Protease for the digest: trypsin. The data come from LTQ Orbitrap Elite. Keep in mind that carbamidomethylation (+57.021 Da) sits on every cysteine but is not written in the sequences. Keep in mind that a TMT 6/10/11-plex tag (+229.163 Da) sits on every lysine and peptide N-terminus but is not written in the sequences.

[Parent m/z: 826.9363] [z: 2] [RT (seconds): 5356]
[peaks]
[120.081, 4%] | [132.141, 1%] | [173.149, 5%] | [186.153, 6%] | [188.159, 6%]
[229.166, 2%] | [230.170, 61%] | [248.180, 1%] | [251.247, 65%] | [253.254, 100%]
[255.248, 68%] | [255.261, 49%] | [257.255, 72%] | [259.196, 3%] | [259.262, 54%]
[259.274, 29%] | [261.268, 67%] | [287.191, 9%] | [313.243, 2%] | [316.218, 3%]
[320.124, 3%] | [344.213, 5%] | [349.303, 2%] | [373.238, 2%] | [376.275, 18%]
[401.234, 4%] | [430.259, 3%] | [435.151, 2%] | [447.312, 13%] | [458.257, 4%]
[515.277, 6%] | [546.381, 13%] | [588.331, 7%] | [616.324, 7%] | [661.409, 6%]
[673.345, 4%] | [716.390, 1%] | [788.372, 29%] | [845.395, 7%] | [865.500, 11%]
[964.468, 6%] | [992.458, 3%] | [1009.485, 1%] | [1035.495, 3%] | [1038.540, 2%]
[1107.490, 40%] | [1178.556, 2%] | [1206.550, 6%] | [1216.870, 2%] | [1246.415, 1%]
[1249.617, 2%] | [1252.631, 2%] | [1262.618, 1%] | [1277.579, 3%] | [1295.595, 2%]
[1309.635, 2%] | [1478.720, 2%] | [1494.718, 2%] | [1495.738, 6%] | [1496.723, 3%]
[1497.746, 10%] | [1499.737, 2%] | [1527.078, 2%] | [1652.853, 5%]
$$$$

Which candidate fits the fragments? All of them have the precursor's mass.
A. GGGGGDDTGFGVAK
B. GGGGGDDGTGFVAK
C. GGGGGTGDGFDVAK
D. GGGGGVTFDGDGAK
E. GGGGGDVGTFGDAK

Option C, GGGGGTGDGFDVAK. b and y ions matched to peaks: 13 for A, 13 for B, 18 for C, 11 for D and 11 for E.

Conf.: 0.99
Interpreted peaks: 376.275 is y1, 447.312 is y2, 546.381 is y3, 661.409 is y4, 865.500 is y6, 1252.631 is y11, 287.191 is b1, 344.213 is b2, 401.234 is b3, 458.257 is b4, 515.277 is b5, 616.324 is b6, 673.345 is b7, 788.372 is b8, 845.395 is b9, 992.458 is b10, 1107.490 is b11, 1206.550 is b12, 259.196 is a1, 316.218 is a2, 373.238 is a3, 430.259 is a4, 588.331 is a6, 964.468 is a10, 1178.556 is a12, 1652.853 is prec, 320.124 is int DGF, 435.151 is int DGFD, 120.081 is imm. F, 230.170 is whole tag